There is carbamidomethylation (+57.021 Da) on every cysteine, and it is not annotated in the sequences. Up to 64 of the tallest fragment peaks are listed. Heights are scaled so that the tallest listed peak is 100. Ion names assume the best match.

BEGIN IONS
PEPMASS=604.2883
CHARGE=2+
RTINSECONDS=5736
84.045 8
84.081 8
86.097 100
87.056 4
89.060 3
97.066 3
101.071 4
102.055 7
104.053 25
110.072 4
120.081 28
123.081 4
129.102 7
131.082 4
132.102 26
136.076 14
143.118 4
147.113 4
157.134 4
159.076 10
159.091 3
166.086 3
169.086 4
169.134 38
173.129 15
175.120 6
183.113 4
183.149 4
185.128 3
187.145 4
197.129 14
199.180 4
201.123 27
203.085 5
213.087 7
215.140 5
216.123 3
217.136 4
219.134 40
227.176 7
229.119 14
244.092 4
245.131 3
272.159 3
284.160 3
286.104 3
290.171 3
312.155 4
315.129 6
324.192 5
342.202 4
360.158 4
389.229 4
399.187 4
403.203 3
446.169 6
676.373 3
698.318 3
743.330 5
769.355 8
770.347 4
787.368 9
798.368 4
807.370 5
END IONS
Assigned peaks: 132.10: y1 +L | 219.13: y2 +S | 290.17: y3 +A | 229.12: b2 +EV | 342.20: b3 +L | 787.37: b7 | 272.16: y3-H2O | 403.20: y4-H2O | 324.19: b3-H2O | 698.32: b6-H2O | 769.36: b7-H2O | 770.35: b7-NH3 | 102.06: a1 | 201.12: a2 | 131.08: internal-AS-CO | 159.08: internal-AS | 203.09: internal-AM | 217.14: internal-LM-CO | 244.09: internal-DQ | 245.13: internal-LM | 315.13: internal-DQA | 360.16: internal-LMD | 446.17: internal-MDQA | 84.05: Imm-E-H2O | 86.10: Imm-L/I | 101.07: Imm-Q | 104.05: Imm-M
Best match: EVLMDQAMASL (confidence 0.99)
Modified residues: none
Calculated mass: 1206.5624 Da
Mass error: -0.3 ppm
Intensity explained: 57%
Cleavages seen: 6 of 10
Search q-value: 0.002
Protein: Arginine deiminase (GL50803_00112103, E2RU36)
Organism: Giardia intestinalis
Order taken from the database: E1-V2, M4-A7

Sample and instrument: The sample comes from Giardia lamblia ATCC 50803. The proteins had been digested by trypsin. The spectra come from Q Exactive Plus, and fragmentation was by HCD.